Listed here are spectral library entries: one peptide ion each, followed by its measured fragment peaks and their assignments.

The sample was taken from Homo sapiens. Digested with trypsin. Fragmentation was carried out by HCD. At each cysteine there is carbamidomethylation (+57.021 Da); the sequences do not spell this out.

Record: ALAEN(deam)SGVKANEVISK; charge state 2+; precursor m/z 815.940
(101.071,112)
(102.055,108) "immonium E"
(110.072,411)
(115.087,78)
(116.071,39)
(120.081,110)
(126.055,95)
(127.087,48)
(129.066,59)
(129.102,999) "y_1-H2O"
(130.086,216) "y_1-NH3"
(133.043,41)
(136.076,258)
(138.055,292)
(140.071,58)
(141.102,57)
(147.113,284) "y_1"
(155.082,125)
(157.097,38)
(157.133,484) "a_2"
(166.061,63)
(167.081,43)
(168.066,79)
(169.097,69)
(171.076,57)
(173.092,73)
(173.129,51)
(175.119,237)
(183.076,60)
(185.092,47)
(185.128,551) "b_2"
(195.076,41)
(195.113,39)
(196.144,39)
(197.128,68)
(199.071,75)
(199.107,45)
(199.180,45)
(200.103,41)
(201.086,156)
(201.124,65)
(204.087,125)
(209.141,65)
(211.144,55)
(213.087,60)
(214.155,55)
(216.099,65)
(216.134,127) "y_2-H2O"
(223.155,40)
(226.119,48)
(226.155,37)
(233.128,72)
(234.145,483) "y_2"
(240.134,70)
(242.149,70)
(244.166,99)
(245.077,53)
(256.166,208) "b_3"
(272.172,98)
(274.095,37)
(299.061,60)
(316.114,52) "int. AEN(deam)"
(330.132,37)
(335.151,70)
(343.162,50) "int. NEV"
(347.229,141) "y_3"
(355.070,62)
(357.213,59)
(414.200,68) "int. ANEV"
(445.250,49)
(446.297,41) "y_4"
(542.292,90)
(566.323,134) "y_11(2+)"
(623.837,66) "y_12(2+)"
(655.381,67)
(687.336,37)
(688.353,56) "y_13(2+)"
(689.376,42) "y_6"
(698.374,38)
(723.872,66) "y_14(2+)"
(760.424,87) "y_7"
(761.414,44)
(785.409,43)
(801.370,47)
(832.342,37)
(845.408,46)
(849.381,75)
(888.518,124) "y_8"
(889.502,87)
(898.493,40)
(900.438,56)
(1001.458,42)
(1044.624,72) "y_10"
(1080.562,61)
(1081.546,54)
(1100.521,40)
(1131.616,56) "y_11"
(1137.580,105)
(1185.552,45) "b_12"
(1246.669,79) "y_12"
Estimated confidence: almost certain

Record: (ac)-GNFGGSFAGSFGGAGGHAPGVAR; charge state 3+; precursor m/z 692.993
(147.112,319)
(159.091,94)
(169.097,223)
(169.133,96)
(173.128,182)
(175.119,539) "y_1"
(181.060,173)
(183.113,101)
(183.149,206)
(185.165,441)
(199.108,80)
(199.181,106)
(201.123,86)
(203.082,77)
(211.144,93)
(212.103,93)
(213.159,261)
(214.082,583) "b_2"
(215.138,90)
(226.119,80) "int. APG"
(228.134,286) "int. GVA"
(230.080,83)
(237.122,393)
(246.155,173) "y_2"
(252.134,236)
(262.085,313)
(270.143,337)
(272.172,173)
(316.129,212)
(331.140,83)
(331.177,245)
(333.155,418) "a_3"
(361.150,484) "b_3"
(365.219,99)
(383.230,171)
(401.146,179) "b_4-NH3"
(418.173,280) "b_4"
(475.194,192) "b_5"
(496.313,94)
(499.300,999) "y_5"
(503.762,223) "y_12(2+)"
(505.237,213)
(541.283,87)
(560.273,221)
(570.333,278) "y_6"
(576.824,174)
(577.313,340)
(579.285,243)
(585.828,435)
(586.326,447)
(595.344,189)
(605.313,145)
(620.812,159) "y_14(2+)"
(649.324,488) "y_15(2+)"
(659.377,121)
(675.340,839)
(684.307,217)
(684.836,519) "y_16(2+)"
(685.334,573) "y_16(2+) iso1"
(694.912,513)
(706.343,284)
(709.326,220)
(712.326,101)
(758.373,378) "y_17(2+)"
(773.396,187)
(788.423,608)
(792.891,78) "y_18-H2O(2+)"
(799.349,84)
(801.886,95) "y_18(2+)"
(811.402,195)
(811.915,184)
(821.433,229) "y_9"
(822.431,310)
(823.421,88)
(825.407,223)
(835.404,101)
(847.400,177)
(858.910,400) "y_20(2+)"
(892.477,87) "y_10"
(901.506,160)
(902.503,164)
(906.431,87)
(945.510,370)
(949.493,204) "y_11"
(954.452,187)
(994.468,207)
(1002.551,316)
(1006.513,569) "y_12"
(1007.494,296)
(1025.524,308)
(1074.591,176)
(1124.570,86)
(1125.597,198)
(1153.579,258) "y_13"
(1170.647,198)
(1171.657,506)
(1189.682,231)
(1297.640,180) "y_15"
(1298.624,84)
(1369.697,79)
Estimated confidence: almost certain

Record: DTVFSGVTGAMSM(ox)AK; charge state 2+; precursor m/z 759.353
(110.072,19)
(120.081,331) "immonium F"
(129.102,81) "y_1-H2O"
(130.086,24) "y_1-NH3"
(136.076,28)
(144.065,71)
(147.113,53) "y_1"
(171.076,23)
(173.129,53)
(183.113,24)
(189.086,147) "a_2"
(199.071,363) "b_2-H2O"
(200.139,25) "y_2-H2O"
(201.123,71) "y_2-NH3"
(207.112,42) "int. FS-CO"
(217.081,405) "b_2"
(217.099,17)
(218.148,86) "y_2"
(219.148,140) "int. VF-CO"
(226.119,18) "int. SGV-H2O"
(230.112,21) "int. TGA"
(235.107,109) "int. FS"
(240.133,17)
(244.130,46) "int. SGV"
(247.144,78) "int. VF"
(253.116,20)
(260.106,70) "int. GAM"
(270.144,106)
(272.125,20)
(274.120,68) "int. FSG-H2O"
(286.103,27)
(288.156,21) "a_3"
(292.129,80) "int. FSG"
(298.139,999) "b_3-H2O"
(299.059,92)
(301.187,58) "y_3-CH4SO"
(316.149,349) "b_3"
(327.165,46)
(332.160,23)
(334.175,22) "int. VFS"
(343.123,27)
(345.179,22)
(346.175,18)
(347.136,17) "int. GAMS"
(359.026,27)
(363.202,97)
(365.184,76) "y_3"
(370.198,19)
(373.192,29)
(388.217,148) "y_4-CH4SO"
(391.197,48) "int. VFSG"
(424.181,66)
(433.174,28)
(435.225,18) "a_4"
(442.193,97)
(451.180,21)
(452.214,193) "y_4"
(453.224,22)
(460.203,23)
(463.216,63) "b_4"
(473.234,18)
(490.194,18)
(490.266,18)
(492.241,20)
(505.232,17)
(519.256,88) "y_5-CH4SO"
(532.235,27) "b_5-H2O"
(583.257,163) "y_5"
(589.259,69) "b_6-H2O"
(590.287,67)
(607.269,60) "b_6"
(620.303,21)
(647.317,215) "y_7-CH4SO"
(654.290,100) "y_6"
(655.282,17)
(667.347,25)
(691.300,17)
(693.306,18) "y_7-H2O"
(706.332,21) "b_7"
(711.315,413) "y_7"
(748.361,421) "y_8-CH4SO"
(794.347,50) "y_8-H2O"
(812.360,714) "y_8"
(814.356,28)
(837.440,18)
(847.434,117) "y_9-CH4SO"
(904.452,280) "y_10-CH4SO"
(909.370,17)
(911.426,112) "y_9"
(950.424,17)
(968.451,377) "y_10"
(973.469,24)
(991.485,419) "y_11-CH4SO"
(1037.469,29) "y_11-H2O"
(1047.522,50)
(1055.483,518) "y_11"
(1138.552,252) "y_12-CH4SO"
(1184.529,24) "y_12-H2O"
(1202.551,255) "y_12"
(1204.548,18)
Estimated confidence: almost certain

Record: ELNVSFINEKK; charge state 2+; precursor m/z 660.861
(101.072,84)
(102.056,182) "a_1"
(110.072,249)
(115.087,60)
(120.081,317) "immonium F"
(127.086,39)
(129.065,68)
(129.103,999) "y_1-H2O"
(130.087,155) "y_1-NH3"
(136.076,271)
(141.066,74)
(141.103,81)
(143.081,59)
(147.113,220) "y_1"
(155.082,78)
(157.134,39)
(169.097,131)
(169.133,51)
(171.113,46)
(173.129,39)
(175.119,199)
(183.149,48)
(185.092,43)
(186.124,288)
(187.108,49)
(187.144,55)
(195.113,49)
(197.129,473)
(199.071,42)
(200.103,82)
(200.140,43)
(201.123,41)
(207.113,82)
(212.103,39)
(214.119,137)
(215.139,770) "a_2"
(216.097,48)
(218.150,47)
(225.123,310) "b_2-H2O"
(226.120,66)
(228.134,158)
(233.165,81)
(235.109,66)
(240.134,215)
(243.134,199) "b_2"
(244.093,131)
(246.156,40)
(256.129,49)
(257.197,46) "y_2-H2O"
(258.144,42)
(274.185,40)
(275.208,184) "y_2"
(283.141,86)
(294.145,54)
(311.173,37)
(337.151,51)
(339.166,527) "b_3-H2O"
(342.128,57)
(348.191,54) "int. SFI"
(355.161,59)
(357.176,253) "b_3"
(363.178,56)
(372.189,86) "int. NEK"
(386.241,76) "y_3-H2O"
(404.249,64) "y_3"
(410.239,66)
(430.209,58)
(438.198,97)
(459.724,54)
(462.233,45) "int. SFIN"
(473.723,110)
(498.340,50)
(499.291,80)
(500.288,50) "y_4-H2O"
(501.269,62) "y_4-NH3"
(509.240,104)
(518.295,232) "y_4"
(544.760,51)
(578.364,55)
(591.276,83)
(595.394,130)
(602.306,63)
(631.378,186) "y_5"
(632.373,45)
(682.427,135)
(744.394,57)
(753.460,149)
(778.449,169) "y_6"
(789.350,55)
(824.505,124)
(847.468,42) "y_7-H2O"
(848.447,55) "y_7-NH3"
(865.477,608) "y_7"
(875.404,46)
(895.537,103)
(946.432,49)
(964.551,113) "y_8"
(1017.478,51)
(1078.599,123) "y_9"
(1079.576,63)
Estimated confidence: almost certain

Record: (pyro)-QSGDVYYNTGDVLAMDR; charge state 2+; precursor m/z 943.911
(102.056,28)
(110.072,65)
(120.081,164)
(129.102,182)
(130.087,32)
(136.076,262) "immonium Y"
(143.118,104)
(147.113,62)
(158.092,27) "y_1-NH3"
(169.097,55)
(173.056,41) "int. GD"
(175.119,418) "y_1"
(183.149,28)
(186.088,36)
(187.108,28)
(199.071,38) "b_2"
(200.138,29)
(201.124,29)
(204.134,52)
(211.144,41)
(212.103,27)
(215.139,40)
(216.098,51) "int. NT"
(226.119,54)
(229.117,28)
(233.165,133)
(235.144,33) "int. VY-CO"
(240.134,27)
(241.081,36)
(243.133,27)
(244.165,51)
(246.155,38)
(256.092,38) "b_3"
(257.124,33)
(258.146,30)
(261.160,104)
(263.139,27) "int. VY"
(268.165,34)
(273.119,29) "y_2-NH3"
(277.118,59)
(278.114,38) "int. YN"
(284.123,30)
(290.146,124) "y_2"
(299.137,125) "int. YY-CO"
(299.172,31)
(319.162,34)
(325.114,103)
(327.132,41) "int. YY"
(340.188,28)
(343.124,84) "a_4"
(356.107,34)
(371.120,999) "b_4"
(374.121,38)
(379.160,38) "int. YNT"
(390.207,44)
(406.165,34)
(421.186,131) "y_3"
(424.182,123)
(428.286,32)
(433.205,70)
(442.193,720) "a_5"
(470.188,709) "b_5"
(482.263,27)
(486.295,141)
(492.223,265) "y_4"
(500.274,34)
(521.185,33)
(534.257,65)
(542.217,33)
(573.330,38)
(587.239,44)
(602.315,110)
(605.317,145)
(606.312,42)
(628.373,38)
(633.251,159) "b_6"
(647.336,82)
(702.330,35)
(704.377,219) "y_6"
(715.401,64)
(746.410,57)
(796.306,29)
(819.403,53) "y_7"
(828.493,30)
(859.503,28)
(876.424,231) "y_8"
(945.534,66)
(977.472,202) "y_9"
(987.551,120)
(1013.515,27)
(1073.507,60) "y_10-H2O"
(1074.490,129) "y_10-NH3"
(1086.606,42)
(1091.515,434) "y_10"
(1236.563,39) "y_11-H2O"
(1237.557,97) "y_11-NH3"
(1254.572,465) "y_11"
(1298.661,28)
(1400.628,46) "y_12-NH3"
(1417.643,256) "y_12"
Estimated confidence: almost certain

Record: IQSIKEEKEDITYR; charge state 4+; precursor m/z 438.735
(110.071,34)
(115.086,127)
(118.086,94)
(120.080,48)
(129.102,999)
(130.086,177)
(131.118,71)
(133.085,34)
(136.076,90) "immonium Y"
(143.081,110)
(143.118,66)
(147.113,449)
(158.092,36) "y_1-NH3"
(171.076,34)
(173.128,148)
(175.119,137) "y_1"
(195.112,37)
(197.165,105)
(198.087,45)
(199.180,115)
(201.123,42)
(203.102,52)
(213.123,31)
(214.118,93)
(215.139,30)
(225.123,31) "b_2-NH3"
(225.159,43)
(237.123,40)
(240.133,82)
(242.149,80) "b_2"
(242.186,125)
(243.134,58)
(258.144,43)
(260.196,672)
(262.139,46)
(265.117,43)
(285.191,30)
(293.112,36)
(311.171,46) "b_3-H2O"
(312.155,33) "b_3-NH3"
(327.201,49)
(329.181,32) "b_3"
(338.182,118) "y_2"
(339.202,29)
(354.202,41)
(358.106,39)
(363.187,36)
(375.222,57)
(376.116,91)
(387.186,29)
(395.203,43)
(413.225,32)
(430.233,149)
(450.201,103)
(462.741,41) "y_7(2+)"
(475.251,37) "y_11(3+)"
(477.747,40)
(478.241,37)
(489.200,120)
(504.260,40) "y_12(3+)"
(506.263,120)
(522.782,34)
(534.942,28)
(535.269,99)
(535.753,51)
(540.945,128)
(541.273,202)
(546.947,30) "y_13(3+)"
(551.283,34)
(552.314,168) "y_4"
(563.285,199)
(569.292,64)
(582.779,48) "y_9-H2O(2+)"
(591.359,38)
(592.287,38)
(599.285,43)
(600.268,130)
(617.296,393)
(630.355,43)
(635.306,298)
(646.411,76)
(647.335,74)
(648.338,122) "b_11-H2O(2+)"
(650.317,29) "y_5-NH3"
(655.832,118) "y_10(2+)"
(662.354,55)
(667.340,196) "y_5"
(698.337,30)
(729.425,52)
(730.376,41)
(733.392,143)
(748.389,480)
(758.379,30)
(761.419,43)
(778.370,45) "y_6-H2O"
(796.381,188) "y_6"
(804.427,36)
(826.432,29)
(1053.522,48) "y_8"
(1182.561,44) "y_9"
Estimated confidence: almost certain